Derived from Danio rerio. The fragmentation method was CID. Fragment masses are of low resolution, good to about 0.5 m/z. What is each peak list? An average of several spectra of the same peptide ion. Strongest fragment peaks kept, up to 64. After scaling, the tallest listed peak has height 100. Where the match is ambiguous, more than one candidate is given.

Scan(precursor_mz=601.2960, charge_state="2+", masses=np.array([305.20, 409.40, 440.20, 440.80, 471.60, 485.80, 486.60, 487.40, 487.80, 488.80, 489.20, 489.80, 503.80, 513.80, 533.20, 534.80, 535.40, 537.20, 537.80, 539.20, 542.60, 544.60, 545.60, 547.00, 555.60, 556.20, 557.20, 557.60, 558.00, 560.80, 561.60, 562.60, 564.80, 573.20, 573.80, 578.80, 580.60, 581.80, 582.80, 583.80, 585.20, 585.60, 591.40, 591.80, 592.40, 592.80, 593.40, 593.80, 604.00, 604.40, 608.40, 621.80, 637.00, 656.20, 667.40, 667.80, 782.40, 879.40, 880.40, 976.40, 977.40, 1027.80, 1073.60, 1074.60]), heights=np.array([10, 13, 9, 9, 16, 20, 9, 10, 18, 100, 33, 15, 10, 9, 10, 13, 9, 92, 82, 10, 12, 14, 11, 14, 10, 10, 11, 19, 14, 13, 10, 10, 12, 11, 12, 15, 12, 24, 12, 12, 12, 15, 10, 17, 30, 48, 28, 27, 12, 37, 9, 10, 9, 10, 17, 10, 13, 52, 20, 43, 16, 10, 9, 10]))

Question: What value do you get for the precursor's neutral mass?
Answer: The neutral mass is 1200.577 Da, from (m/z − 1.00728) × 2.

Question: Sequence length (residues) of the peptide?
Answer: 10 amino acid residues.

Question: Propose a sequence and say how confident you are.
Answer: KPPPDEEYAR
Chance of being right: 99%

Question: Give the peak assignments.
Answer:
- y3, 409.40
- y5, 667.40
- y6, 782.40
- y7, 879.40
- y7++, 440.20
- y8, 976.40
- y8++, 488.80
- y9, 1073.60
- y9++, 537.20
- b5, 535.40
- b3-H2O, 305.20
- parent-H2O++, 592.40
- y7 13C, 880.40
- y8 13C, 977.40